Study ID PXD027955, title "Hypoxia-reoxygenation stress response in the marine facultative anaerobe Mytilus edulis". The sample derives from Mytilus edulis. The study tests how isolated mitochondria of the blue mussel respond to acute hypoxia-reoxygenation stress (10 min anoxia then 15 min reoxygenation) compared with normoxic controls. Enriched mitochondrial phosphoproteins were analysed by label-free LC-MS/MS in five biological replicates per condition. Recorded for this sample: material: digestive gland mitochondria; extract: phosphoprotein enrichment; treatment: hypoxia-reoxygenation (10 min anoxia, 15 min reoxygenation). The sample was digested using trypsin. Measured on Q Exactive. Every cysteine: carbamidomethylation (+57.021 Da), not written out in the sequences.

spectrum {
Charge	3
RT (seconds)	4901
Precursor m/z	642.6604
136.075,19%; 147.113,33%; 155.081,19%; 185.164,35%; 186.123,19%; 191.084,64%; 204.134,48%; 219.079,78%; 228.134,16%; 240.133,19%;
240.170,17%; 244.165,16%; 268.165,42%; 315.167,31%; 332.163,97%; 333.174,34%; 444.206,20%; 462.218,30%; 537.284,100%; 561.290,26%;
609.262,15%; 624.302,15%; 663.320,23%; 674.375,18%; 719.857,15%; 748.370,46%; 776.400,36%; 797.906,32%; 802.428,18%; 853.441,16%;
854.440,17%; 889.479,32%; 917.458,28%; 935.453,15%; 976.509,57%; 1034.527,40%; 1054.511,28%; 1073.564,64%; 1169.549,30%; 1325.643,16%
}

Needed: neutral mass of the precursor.
Computed: 1924.959 Da. Method: (m/z − 1.00728) × 3.

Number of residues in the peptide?
18 residues in total.

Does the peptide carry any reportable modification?
Yes, modified as follows: oxidation on M1.

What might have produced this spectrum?
  M(ox)ALVGLGVDHDQLVEEGK	0.99

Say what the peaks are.
y1 +K 147.113 | y2 +G 204.134 | y3 +E 333.174 | y4 +E 462.218 | y5 +V 561.290 | y6 +L 674.375 | y7 +Q 802.428 | y8 +D 917.458 | y9 +H 1054.511 | y10 +D 1169.549 | y12 +GV 1325.643 | y12 2+ 663.320 | y13 2+ +L 719.857 | y14 2+ +G 748.370 | y15 2+ +V 797.906 | y16 2+ +L 854.440 | b2 +M(ox)A 219.079 | b3 +L 332.163 | y2-H2O 186.123 | y3-H2O 315.167 | y4-H2O 444.206 | b2-CH4SO 155.081 | b3-CH4SO 268.165 | a2 191.084 | internal GLG 228.134

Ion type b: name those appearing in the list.
b2 and b3.

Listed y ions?
y1, y2, y3, y4, y5, y6, y7, y8, y9, y10, y12, y13, y14, y15 and y16.